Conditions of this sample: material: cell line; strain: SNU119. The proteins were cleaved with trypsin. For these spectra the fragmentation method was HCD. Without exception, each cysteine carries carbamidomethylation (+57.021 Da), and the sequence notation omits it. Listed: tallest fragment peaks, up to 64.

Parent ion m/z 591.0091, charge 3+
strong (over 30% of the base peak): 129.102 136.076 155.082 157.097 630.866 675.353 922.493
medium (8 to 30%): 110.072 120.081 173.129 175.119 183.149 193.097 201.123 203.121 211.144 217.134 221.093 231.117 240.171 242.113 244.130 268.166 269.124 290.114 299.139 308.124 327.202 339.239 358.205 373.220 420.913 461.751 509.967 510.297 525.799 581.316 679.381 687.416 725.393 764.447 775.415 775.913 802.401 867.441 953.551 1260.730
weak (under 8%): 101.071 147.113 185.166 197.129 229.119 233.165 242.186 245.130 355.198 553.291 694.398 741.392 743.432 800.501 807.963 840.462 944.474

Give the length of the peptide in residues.
Residues: 16.

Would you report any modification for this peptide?
Yes, the peptide is modified: carbamylation on the N-terminus.

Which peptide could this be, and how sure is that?
[+43.0058]-LSPGIPLKPMLAHPTR (confidence 99%)

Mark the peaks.
ion	m/z
a1	129.102
y8	922.493
y11++	630.866
b1	157.097
int(PGI)	268.166
y3	373.220
y14+++ isotope	510.297
y14+++	509.967
y1	175.119
y14++	764.447
int(PLK)	339.239
y9++	525.799
int(SPG)	242.113
H immonium	110.072
y11	1260.730
y8++	461.751
b2	244.130
y5	581.316
y6	694.398
int(SPGI)	355.198
y15++	807.963